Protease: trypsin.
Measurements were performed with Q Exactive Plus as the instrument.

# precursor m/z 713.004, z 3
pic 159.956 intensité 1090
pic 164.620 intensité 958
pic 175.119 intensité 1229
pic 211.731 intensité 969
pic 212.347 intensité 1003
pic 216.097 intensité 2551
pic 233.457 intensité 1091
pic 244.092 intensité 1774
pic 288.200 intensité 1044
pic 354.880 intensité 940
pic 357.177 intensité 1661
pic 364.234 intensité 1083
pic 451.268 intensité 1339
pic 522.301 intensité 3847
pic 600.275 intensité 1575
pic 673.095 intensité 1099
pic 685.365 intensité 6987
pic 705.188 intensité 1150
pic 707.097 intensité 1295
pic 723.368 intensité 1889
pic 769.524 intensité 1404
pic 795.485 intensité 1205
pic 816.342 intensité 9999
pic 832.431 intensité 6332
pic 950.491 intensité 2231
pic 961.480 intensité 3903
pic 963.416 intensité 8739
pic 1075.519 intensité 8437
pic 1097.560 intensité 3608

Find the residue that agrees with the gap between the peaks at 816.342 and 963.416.
Difference 147.074, in line with phenylalanine (F) (residue mass 147.068).

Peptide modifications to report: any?
Modifications to report: none.

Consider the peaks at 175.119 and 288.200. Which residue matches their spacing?
Taking the difference yields 113.081, in agreement with leucine or isoleucine (L/I), residue mass 113.084.

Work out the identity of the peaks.
175.12 (y1); 216.10 (internal NE-CO); 244.09 (internal NE); 288.20 (y2); 451.27 (y3); 522.30 (y4); 600.28 (b5); 685.37 (y5); 816.34 (b7); 832.43 (y6); 961.48 (y7); 963.42 (b8); 1075.52 (y8)

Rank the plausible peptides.
NRDVDTDFVNEFYAYLR (very high)

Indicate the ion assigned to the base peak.
m/z 816.342 represents b7, namely the first 7 residues (NRDVDTD), charge 1+.

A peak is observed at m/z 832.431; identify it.
That peak, m/z 832.431, is y6: the last 6 residues (FYAYLR), charge 1+.

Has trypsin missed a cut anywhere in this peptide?
Yes, 1; the enzyme did not cut after R2.

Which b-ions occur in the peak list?
b5, b7 and b8.